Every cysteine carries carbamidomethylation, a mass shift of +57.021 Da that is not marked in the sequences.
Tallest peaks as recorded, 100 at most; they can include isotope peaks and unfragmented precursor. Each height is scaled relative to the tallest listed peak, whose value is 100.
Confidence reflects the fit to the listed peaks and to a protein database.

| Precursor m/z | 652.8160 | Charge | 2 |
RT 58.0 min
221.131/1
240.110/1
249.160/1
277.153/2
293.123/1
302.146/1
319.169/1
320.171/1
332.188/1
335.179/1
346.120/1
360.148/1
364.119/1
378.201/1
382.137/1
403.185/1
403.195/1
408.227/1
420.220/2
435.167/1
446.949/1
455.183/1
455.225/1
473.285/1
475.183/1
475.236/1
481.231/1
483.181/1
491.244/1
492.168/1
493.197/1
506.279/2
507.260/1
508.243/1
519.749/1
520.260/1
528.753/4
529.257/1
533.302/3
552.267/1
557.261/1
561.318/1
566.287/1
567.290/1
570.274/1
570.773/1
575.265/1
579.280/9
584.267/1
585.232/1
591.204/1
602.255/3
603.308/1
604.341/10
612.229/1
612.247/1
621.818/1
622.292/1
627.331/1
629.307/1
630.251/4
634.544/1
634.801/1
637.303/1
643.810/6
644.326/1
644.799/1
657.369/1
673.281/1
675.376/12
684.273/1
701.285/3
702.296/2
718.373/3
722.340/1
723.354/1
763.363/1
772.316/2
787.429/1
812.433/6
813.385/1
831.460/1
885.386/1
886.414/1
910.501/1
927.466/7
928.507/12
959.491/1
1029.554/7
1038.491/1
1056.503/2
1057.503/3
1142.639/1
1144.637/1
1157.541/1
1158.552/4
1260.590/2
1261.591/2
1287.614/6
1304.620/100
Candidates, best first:
1. FTEDHAALTGSR: 99%
PTMs: none; Cleavages seen: 9 of 11; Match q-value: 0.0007; Termini: one end was not made by the enzyme
Peak identities:
- a2, 221.131
- y3-NH3, 302.146
- y3, 319.169
- b3-H2O, 360.148
- int(EDH), 382.137
- y4-NH3, 403.195
- y4, 420.220
- y9-H2O²⁺, 455.225
- b4-H2O, 475.183
- int(TEDH), 483.181
- b4, 493.197
- y10-H2O²⁺, 519.749
- y10²⁺, 528.753
- y10²⁺ isotope, 529.257
- y5, 533.302
- y11-H2O²⁺, 570.274
- y11-NH3²⁺, 570.773
- y11²⁺, 579.280
- a5, 602.255
- y6, 604.341
- b5-H2O, 612.247
- b5, 630.251
- p-H2O²⁺, 643.810
- y7-H2O, 657.369
- y7, 675.376
- b6, 701.285
- b7, 772.316
- y8, 812.433
- y9, 927.466
- y10-H2O, 1038.491
- y10, 1056.503
- y10 isotope, 1057.503
- y11, 1157.541
- p, 1304.620

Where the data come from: This one is from Flavobacterium johnsoniae. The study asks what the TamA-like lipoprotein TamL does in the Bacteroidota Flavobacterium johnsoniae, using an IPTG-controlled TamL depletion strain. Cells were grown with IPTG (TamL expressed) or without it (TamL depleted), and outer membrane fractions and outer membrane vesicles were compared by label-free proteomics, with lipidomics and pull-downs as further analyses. Conditions of this sample: medium: CYE medium. The protease used was trypsin. The mass spectrometer was timsTOF Pro.